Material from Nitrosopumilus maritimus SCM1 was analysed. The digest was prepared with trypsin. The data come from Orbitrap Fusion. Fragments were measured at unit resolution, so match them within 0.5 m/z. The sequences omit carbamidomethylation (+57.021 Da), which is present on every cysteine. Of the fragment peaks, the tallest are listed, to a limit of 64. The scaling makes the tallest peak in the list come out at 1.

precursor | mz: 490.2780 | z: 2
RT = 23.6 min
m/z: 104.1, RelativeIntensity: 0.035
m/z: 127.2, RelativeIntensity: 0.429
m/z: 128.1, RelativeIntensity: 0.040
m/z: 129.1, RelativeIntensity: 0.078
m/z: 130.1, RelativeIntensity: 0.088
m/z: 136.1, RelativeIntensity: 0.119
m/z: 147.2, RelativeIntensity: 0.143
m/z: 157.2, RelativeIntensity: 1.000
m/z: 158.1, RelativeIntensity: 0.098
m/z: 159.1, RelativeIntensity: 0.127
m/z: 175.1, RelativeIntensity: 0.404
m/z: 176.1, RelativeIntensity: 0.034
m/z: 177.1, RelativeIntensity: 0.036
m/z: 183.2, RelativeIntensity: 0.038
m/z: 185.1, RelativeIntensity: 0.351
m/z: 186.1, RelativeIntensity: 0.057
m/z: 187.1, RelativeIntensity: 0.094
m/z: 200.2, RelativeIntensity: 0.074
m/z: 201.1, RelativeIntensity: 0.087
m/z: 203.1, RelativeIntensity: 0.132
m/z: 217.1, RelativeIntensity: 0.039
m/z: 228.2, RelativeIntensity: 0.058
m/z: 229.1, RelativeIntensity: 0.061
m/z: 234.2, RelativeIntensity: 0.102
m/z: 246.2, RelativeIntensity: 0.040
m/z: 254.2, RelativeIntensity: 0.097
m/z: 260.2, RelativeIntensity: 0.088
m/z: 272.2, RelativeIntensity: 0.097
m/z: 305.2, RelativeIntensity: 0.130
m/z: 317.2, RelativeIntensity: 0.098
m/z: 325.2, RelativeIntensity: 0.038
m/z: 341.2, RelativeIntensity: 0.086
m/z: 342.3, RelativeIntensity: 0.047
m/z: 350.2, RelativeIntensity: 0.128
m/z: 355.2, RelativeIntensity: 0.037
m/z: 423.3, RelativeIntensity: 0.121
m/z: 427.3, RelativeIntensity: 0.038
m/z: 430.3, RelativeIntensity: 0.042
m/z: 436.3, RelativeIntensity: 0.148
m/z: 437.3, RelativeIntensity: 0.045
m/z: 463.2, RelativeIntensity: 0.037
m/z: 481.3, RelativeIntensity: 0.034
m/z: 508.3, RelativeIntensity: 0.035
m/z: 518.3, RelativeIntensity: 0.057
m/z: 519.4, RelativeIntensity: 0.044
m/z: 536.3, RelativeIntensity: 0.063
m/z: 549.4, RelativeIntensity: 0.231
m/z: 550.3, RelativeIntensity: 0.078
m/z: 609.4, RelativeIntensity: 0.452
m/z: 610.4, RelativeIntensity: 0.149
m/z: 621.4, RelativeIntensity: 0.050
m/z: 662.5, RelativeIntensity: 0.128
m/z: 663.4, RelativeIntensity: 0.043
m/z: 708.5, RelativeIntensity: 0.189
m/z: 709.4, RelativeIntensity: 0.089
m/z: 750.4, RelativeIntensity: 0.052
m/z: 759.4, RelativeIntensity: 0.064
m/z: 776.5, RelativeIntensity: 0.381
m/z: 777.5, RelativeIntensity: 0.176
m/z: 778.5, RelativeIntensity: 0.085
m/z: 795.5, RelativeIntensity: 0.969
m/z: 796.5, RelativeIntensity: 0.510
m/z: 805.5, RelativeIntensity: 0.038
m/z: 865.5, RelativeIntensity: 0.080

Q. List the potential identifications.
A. ALSVGEYIK
Confidence in the match: 99%
Runners-up: -

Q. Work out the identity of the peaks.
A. 129.1 y1-H2O; 130.1 y1-NH3; 136.1 immonium Y; 147.2 y1; 157.2 a2; 185.1 b2; 254.2 b3-H2O; 260.2 y2; 272.2 b3; 305.2 y5 2+; 423.3 y3; 481.3 p-H2O 2+; 609.4 y5; 610.4 y5 isotope; 708.5 y6; 709.4 y6 isotope; 795.5 y7; 796.5 y7 isotope; 805.5 a8

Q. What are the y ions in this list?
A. y1, y2, y3, y5, y6 and y7.

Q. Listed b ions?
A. b2 and b3.